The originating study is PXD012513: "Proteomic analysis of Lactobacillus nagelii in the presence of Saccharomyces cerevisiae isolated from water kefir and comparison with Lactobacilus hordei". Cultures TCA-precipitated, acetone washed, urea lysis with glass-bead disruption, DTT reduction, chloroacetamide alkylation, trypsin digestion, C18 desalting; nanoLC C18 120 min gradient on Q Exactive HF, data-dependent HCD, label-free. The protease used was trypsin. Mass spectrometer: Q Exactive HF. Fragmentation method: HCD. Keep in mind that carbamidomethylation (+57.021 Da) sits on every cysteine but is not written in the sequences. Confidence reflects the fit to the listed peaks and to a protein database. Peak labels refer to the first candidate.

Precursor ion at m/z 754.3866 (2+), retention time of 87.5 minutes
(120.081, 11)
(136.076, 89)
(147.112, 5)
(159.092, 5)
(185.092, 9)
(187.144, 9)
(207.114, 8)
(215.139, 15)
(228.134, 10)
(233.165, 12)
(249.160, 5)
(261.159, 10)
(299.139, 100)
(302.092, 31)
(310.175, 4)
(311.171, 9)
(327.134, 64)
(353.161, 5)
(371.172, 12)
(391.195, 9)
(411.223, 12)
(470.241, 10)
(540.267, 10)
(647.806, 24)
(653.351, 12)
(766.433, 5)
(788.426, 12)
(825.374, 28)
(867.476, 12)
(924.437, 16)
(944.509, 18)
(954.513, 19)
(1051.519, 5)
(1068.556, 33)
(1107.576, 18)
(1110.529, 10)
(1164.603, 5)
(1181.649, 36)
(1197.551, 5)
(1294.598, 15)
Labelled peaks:
Imm-Y	136.076
y1	147.112
internal TL-CO	187.144
internal TL	215.139
internal LN	228.134
a2	299.139
y2	310.175
b2	327.134
internal YLN	391.195
y3	411.223
y4	540.267
y5	653.351
y6	766.433
y7	867.476
y8	954.513
y9-NH3	1051.519
y9	1068.556
y10-NH3	1164.603
y10	1181.649
Peptide candidates: {"YYLNSTLLETYK": 0.99}
Modifications: none
Precursor mass error: -1.3 ppm
Organism: Liquorilactobacillus hordei
Neutral mass: 1506.759 Da
Stretches of unproven order: none